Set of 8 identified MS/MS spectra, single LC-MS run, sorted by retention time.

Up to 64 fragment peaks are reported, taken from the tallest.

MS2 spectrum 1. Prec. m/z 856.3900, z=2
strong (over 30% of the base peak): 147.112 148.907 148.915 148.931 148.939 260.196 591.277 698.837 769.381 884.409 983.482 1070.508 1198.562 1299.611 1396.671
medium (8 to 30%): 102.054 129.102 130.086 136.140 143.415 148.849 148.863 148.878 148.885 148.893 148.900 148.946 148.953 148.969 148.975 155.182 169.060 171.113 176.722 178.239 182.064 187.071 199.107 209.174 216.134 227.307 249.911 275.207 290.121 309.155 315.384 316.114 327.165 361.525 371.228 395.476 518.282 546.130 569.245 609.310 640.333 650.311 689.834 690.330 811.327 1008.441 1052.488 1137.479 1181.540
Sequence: EGEPTQSVDNHEEIK
Confidence in the match: confident, 99%
Mods: none; Precursor error: -2.5 ppm; Backbone bonds with an ion: 11 of 14; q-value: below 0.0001
Explained peaks: a(1) at 102.054, y(1)-H2O at 129.102, y(1)-NH3 at 130.086, y(1) at 147.112, b(2)-H2O at 169.060, internal PT-CO at 171.113, b(2) at 187.071, internal PT at 199.107, y(2) at 260.196, internal PTQ-H2O at 309.155, b(3) at 316.114, internal PTQ at 327.165, y(3)-H2O at 371.228, y(4) at 518.282, y(10)-NH3++ at 591.277, y(11)++ at 650.311, y(12)-H2O++ at 689.834, y(12)-NH3++ at 690.330, y(12)++ at 698.837, y(6) at 769.381, y(7) at 884.409, y(8) at 983.482, y(9)-H2O at 1052.488, y(9) at 1070.508, y(10)-NH3 at 1181.540, y(10) at 1198.562, y(11) at 1299.611, y(12) at 1396.671

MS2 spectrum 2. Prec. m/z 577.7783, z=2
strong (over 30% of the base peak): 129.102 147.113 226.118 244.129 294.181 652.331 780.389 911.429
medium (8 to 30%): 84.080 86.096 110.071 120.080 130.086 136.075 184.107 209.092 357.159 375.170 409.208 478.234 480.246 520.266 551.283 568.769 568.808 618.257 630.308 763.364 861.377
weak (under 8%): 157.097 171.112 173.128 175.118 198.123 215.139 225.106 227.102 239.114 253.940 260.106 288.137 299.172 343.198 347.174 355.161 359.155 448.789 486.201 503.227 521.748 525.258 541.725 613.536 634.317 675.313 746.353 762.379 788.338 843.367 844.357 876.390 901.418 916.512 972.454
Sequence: DKMQTAADFK
Confidence in the match: confident, 99%
Mods: none; Precursor error: -1.5 ppm; Backbone bonds with an ion: 9 of 9; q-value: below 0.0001
Explained peaks: imm K-NH3 at 84.080, imm F at 120.080, y(1)-H2O at 129.102, y(1)-NH3 at 130.086, y(1) at 147.113, b(2)-H2O at 226.118, b(2)-NH3 at 227.102, b(2) at 244.129, internal MQ at 260.106, y(2) at 294.181, a(3) at 347.174, b(3)-H2O at 357.159, internal TAAD at 359.155, b(3) at 375.170, y(3) at 409.208, y(4) at 480.246, b(4)-NH3 at 486.201, b(4) at 503.227, y(9)++ at 520.266, y(5) at 551.283, p-H2O++ at 568.769, y(6)-H2O at 634.317, y(6) at 652.331, b(6) at 675.313, b(7) at 746.353, y(7)-H2O at 762.379, y(7)-NH3 at 763.364, y(7) at 780.389, b(8)-H2O at 843.367, b(8)-NH3 at 844.357, b(8) at 861.377, y(8) at 911.429

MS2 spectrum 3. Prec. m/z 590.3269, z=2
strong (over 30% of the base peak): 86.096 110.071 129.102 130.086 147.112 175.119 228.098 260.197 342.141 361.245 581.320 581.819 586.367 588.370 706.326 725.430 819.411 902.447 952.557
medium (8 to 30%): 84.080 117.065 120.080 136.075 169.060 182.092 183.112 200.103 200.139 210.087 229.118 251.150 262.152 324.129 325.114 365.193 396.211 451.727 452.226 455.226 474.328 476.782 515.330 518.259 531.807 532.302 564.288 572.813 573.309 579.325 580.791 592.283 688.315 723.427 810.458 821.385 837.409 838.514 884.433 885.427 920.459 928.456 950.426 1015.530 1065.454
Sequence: VKSM[Oxidation]M[Oxidation]PLTIK
Confidence in the match: probable, 90%
Mods: oxidation on M4 and oxidation on M5; Precursor error: -0.9 ppm; Backbone bonds with an ion: 4 of 9; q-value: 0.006
Explained peaks: imm K-NH3 at 84.080, imm L/I at 86.096, y(1)-H2O at 129.102, y(1)-NH3 at 130.086, y(1) at 147.112, y(2) at 260.197, y(3) at 361.245, b(8)-H2O++ at 451.727, y(4) at 474.328, p-H2O++ at 581.320, p-NH3++ at 581.819, b(6)-H2O at 688.315, b(6) at 706.326, b(7) at 819.411, b(8)-H2O at 902.447, b(8) at 920.459, b(9)-H2O at 1015.530

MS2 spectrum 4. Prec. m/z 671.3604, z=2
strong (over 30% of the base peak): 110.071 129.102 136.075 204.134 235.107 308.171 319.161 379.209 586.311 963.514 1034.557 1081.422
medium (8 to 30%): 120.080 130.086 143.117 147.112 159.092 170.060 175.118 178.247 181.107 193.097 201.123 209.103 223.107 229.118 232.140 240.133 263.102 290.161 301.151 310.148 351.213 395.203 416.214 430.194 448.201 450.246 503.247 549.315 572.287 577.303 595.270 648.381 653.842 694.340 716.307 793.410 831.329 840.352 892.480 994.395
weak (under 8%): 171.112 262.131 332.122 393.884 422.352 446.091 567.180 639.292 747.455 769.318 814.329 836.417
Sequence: GIHAAVVVFEDGK
Confidence in the match: confident, 99%
Mods: none; Precursor error: -1.9 ppm; Backbone bonds with an ion: 11 of 12; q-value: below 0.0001
Explained peaks: imm H at 110.071, imm F at 120.080, y(1)-H2O at 129.102, y(1)-NH3 at 130.086, a(2) at 143.117, y(1) at 147.112, b(2) at 171.112, internal HA-CO at 181.107, y(2) at 204.134, internal HA at 209.103, b(3)-H2O at 290.161, y(3)-H2O at 301.151, b(3) at 308.171, y(3) at 319.161, a(4) at 351.213, b(4) at 379.209, y(4)-H2O at 430.194, y(4) at 448.201, b(5) at 450.246, b(6) at 549.315, y(11)-H2O++ at 577.303, y(11)++ at 586.311, y(5) at 595.270, b(7) at 648.381, y(6) at 694.340, b(8) at 747.455, y(7) at 793.410, y(8) at 892.480, y(9) at 963.514, y(10) at 1034.557

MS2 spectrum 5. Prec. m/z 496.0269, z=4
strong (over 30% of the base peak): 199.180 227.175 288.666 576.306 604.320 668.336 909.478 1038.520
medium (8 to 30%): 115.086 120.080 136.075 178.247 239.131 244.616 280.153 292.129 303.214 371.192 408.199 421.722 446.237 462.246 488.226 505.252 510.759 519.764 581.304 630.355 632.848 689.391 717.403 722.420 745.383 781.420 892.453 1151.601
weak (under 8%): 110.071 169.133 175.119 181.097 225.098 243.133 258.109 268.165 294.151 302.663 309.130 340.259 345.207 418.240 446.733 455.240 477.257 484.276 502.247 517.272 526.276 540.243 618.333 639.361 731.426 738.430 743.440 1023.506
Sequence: VGHNPVLLLEQLSYDRK
Confidence in the match: confident, 99%
Mods: none; Precursor error: -0.4 ppm; Backbone bonds with an ion: 12 of 16; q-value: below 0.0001
Explained peaks: imm H at 110.071, imm Y at 136.075, internal LL-CO at 199.180, internal LL at 227.175, internal LE at 243.133, b(5)-NH3++ at 244.616, internal EQ at 258.109, b(6)++ at 302.663, y(2) at 303.214, internal GHN at 309.130, internal LLL at 340.259, internal LEQ at 371.192, b(4) at 408.199, y(3) at 418.240, y(7)-H2O++ at 446.237, y(7)-NH3++ at 446.733, y(7)++ at 455.240, a(5) at 477.257, internal LLEQ at 484.276, b(5)-NH3 at 488.226, b(5) at 505.252, y(8)-H2O++ at 510.759, y(8)++ at 519.764, y(9)++ at 576.306, y(4) at 581.304, b(6) at 604.320, y(10)++ at 632.848, y(5) at 668.336, y(11)++ at 689.391, b(7) at 717.403, y(6) at 781.420, y(7)-NH3 at 892.453, y(7) at 909.478, y(8) at 1038.520, y(9) at 1151.601

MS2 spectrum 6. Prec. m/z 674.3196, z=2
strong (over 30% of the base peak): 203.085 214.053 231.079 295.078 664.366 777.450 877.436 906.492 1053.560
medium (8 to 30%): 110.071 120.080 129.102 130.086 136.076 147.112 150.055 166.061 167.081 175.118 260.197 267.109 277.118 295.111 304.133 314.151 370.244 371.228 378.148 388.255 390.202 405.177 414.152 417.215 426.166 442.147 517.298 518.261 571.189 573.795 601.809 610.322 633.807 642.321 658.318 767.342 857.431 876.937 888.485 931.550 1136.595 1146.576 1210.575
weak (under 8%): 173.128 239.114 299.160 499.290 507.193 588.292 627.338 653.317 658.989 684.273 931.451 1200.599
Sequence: M[Oxidation]M[Oxidation]FELFEQLK
Confidence in the match: confident, 99%
Mods: oxidation on M1 and oxidation on M2; Precursor error: -0.3 ppm; Backbone bonds with an ion: 9 of 9; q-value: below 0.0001
Explained peaks: imm F at 120.080, y(1)-H2O at 129.102, y(1)-NH3 at 130.086, y(1) at 147.112, b(2)-CH4SO at 231.079, y(2) at 260.197, internal FE at 277.118, b(2) at 295.078, internal M[Oxidation]F at 295.111, y(3)-H2O at 370.244, y(3)-NH3 at 371.228, b(3)-CH4SO at 378.148, y(3) at 388.255, internal FEL at 390.202, internal FEQ at 405.177, a(3) at 414.152, b(3) at 442.147, y(4)-H2O at 499.290, b(4)-CH4SO at 507.193, y(4) at 517.298, internal LFEQ at 518.261, b(4) at 571.189, p-CH4SO++ at 642.321, y(5) at 664.366, b(5) at 684.273, b(6)-CH4SO at 767.342, y(6) at 777.450, y(7)-H2O at 888.485, y(7) at 906.492, y(8) at 1053.560, y(9)-CH4SO at 1136.595, y(9) at 1200.599

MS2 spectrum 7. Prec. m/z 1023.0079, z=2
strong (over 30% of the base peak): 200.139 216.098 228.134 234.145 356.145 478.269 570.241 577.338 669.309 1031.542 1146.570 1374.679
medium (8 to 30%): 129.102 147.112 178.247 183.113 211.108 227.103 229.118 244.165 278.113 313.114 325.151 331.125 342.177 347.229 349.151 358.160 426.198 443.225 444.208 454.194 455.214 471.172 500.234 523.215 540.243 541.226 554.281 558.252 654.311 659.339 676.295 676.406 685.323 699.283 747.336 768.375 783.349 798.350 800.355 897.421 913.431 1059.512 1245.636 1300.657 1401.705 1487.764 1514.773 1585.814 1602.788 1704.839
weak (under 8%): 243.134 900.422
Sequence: NLNTDIEVDPEEVVMISK
Confidence in the match: confident, 99%
Mods: none; Precursor error: -1.1 ppm; Backbone bonds with an ion: 14 of 17; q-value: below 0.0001
Explained peaks: y(1)-H2O at 129.102, y(1) at 147.112, a(2) at 200.139, b(2)-NH3 at 211.108, internal NT at 216.098, internal PE at 227.103, b(2) at 228.134, internal DI at 229.118, y(2) at 234.145, internal IE at 243.134, internal NTD-H2O at 313.114, b(3)-NH3 at 325.151, internal NTD at 331.125, b(3) at 342.177, y(3) at 347.229, internal PEE at 356.145, internal DIE at 358.160, b(4)-NH3 at 426.198, b(4) at 443.225, internal LNTD at 444.208, internal PEEV at 455.214, internal DPEE at 471.172, y(4) at 478.269, b(5)-H2O at 540.243, b(5)-NH3 at 541.226, internal PEEVV at 554.281, b(5) at 558.252, y(5) at 577.338, b(6)-NH3 at 654.311, y(6) at 676.406, internal PEEVVM at 685.323, b(7)-NH3 at 783.349, y(9) at 1031.542, y(10) at 1146.570, y(11) at 1245.636, y(12) at 1374.679, y(13) at 1487.764, y(14) at 1602.788

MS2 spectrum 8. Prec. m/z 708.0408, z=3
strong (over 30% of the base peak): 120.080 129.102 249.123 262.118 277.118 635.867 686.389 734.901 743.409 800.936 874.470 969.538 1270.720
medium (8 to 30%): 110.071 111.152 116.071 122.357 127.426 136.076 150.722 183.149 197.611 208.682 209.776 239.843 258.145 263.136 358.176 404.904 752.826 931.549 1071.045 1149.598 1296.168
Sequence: EFVFNNTPLETAIKEIEK
Confidence in the match: probable, 90%
Mods: none; Precursor error: +0.6 ppm; Backbone bonds with an ion: 5 of 17; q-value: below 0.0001
Explained peaks: imm F at 120.080, y(1)-H2O at 129.102, a(2) at 249.123, y(2)-H2O at 258.145, internal FN at 262.118, b(2) at 277.118, b(3)-H2O at 358.176, y(11)++ at 635.867, y(12)++ at 686.389, y(13)-NH3++ at 734.901, y(13)++ at 743.409, y(8) at 931.549, y(11) at 1270.720

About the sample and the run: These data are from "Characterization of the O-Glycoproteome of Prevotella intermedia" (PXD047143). The sample was sourced from Prevotella intermedia ATCC 25611 = DSM 20706. Sample details: strain: ATCC 25611. Digest: trypsin. The experiment used Orbitrap Fusion Lumos as its mass spectrometer.